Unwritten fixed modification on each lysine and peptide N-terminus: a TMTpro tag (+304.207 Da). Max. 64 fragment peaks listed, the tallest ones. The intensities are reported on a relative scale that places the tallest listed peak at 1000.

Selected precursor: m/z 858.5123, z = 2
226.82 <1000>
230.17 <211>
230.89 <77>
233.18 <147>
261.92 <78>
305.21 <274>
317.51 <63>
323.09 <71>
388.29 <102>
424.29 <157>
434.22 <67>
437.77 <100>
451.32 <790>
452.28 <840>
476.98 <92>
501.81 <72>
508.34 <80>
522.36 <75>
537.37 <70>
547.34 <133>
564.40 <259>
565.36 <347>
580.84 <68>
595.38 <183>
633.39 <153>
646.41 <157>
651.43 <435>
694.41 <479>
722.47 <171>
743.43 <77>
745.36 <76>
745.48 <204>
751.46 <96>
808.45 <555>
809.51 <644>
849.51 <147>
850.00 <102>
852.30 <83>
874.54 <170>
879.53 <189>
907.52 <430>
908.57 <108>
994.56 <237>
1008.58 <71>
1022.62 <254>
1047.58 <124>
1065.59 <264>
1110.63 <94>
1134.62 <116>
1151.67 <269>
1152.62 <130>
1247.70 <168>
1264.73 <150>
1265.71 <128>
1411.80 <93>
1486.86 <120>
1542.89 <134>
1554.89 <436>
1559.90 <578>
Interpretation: FIENVSASLK
Assignment confidence: 99%
Other contenders: n/a
Mods: only the fixed ones
Calculated mass: 1715.0115 Da
Error: -0.8 ppm
Share of listed intensity explained: 60%
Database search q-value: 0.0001
Protein match: PilZ domain-containing protein (Bd0760, Q6MPT1)
Protein positions: 148-157
Precursor neutral mass: 1715.010 Da
Order taken from the database: none
Peak labels: whole tag at 305.21, a1 at 424.29, y1 at 451.32, b1 at 452.28, a2 at 537.37, y2 at 564.40, b2 at 565.36, y3 at 651.43, b3 at 694.41, y4 at 722.47, b4 at 808.45, y5 at 809.51, p-H2O²⁺ at 849.51, p-NH3²⁺ at 850.00, a5 at 879.53, b5 at 907.52, y6 at 908.57, b6 at 994.56, y7 at 1022.62, b7-H2O at 1047.58, b7 at 1065.59, b8-H2O at 1134.62, y8 at 1151.67, b8 at 1152.62, b9-H2O at 1247.70, y9 at 1264.73, b9 at 1265.71

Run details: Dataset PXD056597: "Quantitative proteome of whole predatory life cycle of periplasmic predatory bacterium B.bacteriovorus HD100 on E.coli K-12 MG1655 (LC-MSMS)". The sample analysed here came from Bdellovibrio bacteriovorus HD100. Experimental condition: strain: HD100 and K-12 MG1655; material: cell pellet; genotype: wild type; medium: Ca/HEPES buffer. The protease used was trypsin. Mass spectrometer: Orbitrap Fusion Lumos.